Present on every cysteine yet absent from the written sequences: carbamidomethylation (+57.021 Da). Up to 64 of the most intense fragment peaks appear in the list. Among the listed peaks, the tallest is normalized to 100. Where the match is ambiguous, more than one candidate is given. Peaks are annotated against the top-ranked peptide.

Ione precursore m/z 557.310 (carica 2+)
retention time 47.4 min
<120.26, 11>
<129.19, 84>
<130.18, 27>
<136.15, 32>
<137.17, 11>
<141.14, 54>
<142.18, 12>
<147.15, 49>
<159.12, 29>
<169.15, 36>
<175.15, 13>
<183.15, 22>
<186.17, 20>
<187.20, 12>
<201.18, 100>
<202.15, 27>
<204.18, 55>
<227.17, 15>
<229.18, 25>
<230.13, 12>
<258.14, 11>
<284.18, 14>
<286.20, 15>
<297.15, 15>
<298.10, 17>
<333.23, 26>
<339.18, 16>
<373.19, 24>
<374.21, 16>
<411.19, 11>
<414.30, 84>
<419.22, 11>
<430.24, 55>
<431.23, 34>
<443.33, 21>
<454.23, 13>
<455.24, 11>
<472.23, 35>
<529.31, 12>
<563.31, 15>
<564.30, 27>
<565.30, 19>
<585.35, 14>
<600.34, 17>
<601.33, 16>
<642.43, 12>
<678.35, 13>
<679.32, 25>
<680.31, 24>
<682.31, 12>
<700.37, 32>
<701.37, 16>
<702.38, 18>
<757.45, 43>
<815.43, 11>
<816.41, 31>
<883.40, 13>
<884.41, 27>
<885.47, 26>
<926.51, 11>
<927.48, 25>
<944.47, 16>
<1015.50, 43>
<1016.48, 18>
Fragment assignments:
y(1)+ +K 147.15
y(2)+ +G 204.18
y(4)+ +PI 414.30
y(5)+ +D 529.31
y(6)+ +L 642.43
y(7)+ +D 757.45
y(8)++ +K 443.33
b(2)+ +DL 229.18
b(4)+ +KD 472.23
b(5)+ +L 585.35
b(6)+ +D 700.37
y(1)-H2O+ 129.19
y(2)-H2O+ 186.17
b(3)-H2O+ 339.18
b(4)-H2O+ 454.23
b(6)-H2O+ 682.31
a(2)+ 201.18
b(6)+ isotope 701.37
Best candidate: DLKDLDPIGK
ID confidence: high
Chemical formula: C49H84N12O17; Calculated mass: 1112.6077 Da; Intensity explained: 40%; Bond coverage: 7 of 9; From protein: Programmed cell death 6-interacting protein (PDCD6IP, Q8WUM4); Protein's organism: Homo sapiens; Precursor neutral mass: 1112.605 Da; Peptide ends: one end was not made by the enzyme

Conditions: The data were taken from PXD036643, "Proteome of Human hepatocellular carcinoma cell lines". Taxon: Homo sapiens. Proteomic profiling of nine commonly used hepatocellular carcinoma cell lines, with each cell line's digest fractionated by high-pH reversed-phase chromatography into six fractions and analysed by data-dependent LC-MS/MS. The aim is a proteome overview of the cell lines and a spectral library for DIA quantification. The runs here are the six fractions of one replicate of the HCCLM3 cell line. Recorded for this sample: run type: fraction series; strain: HCCLM3; material: cultured cells; health: hepatocellular carcinoma; medium: DMEM with 10% fetal bovine serum; extract: whole-cell lysate tryptic peptides, high-pH reversed-phase fractionated; fraction: 3. Enzyme: trypsin. Data were collected with HCD fragmentation on Q Exactive HF. Low-resolution MS/MS; allow 0.5 m/z on fragment masses.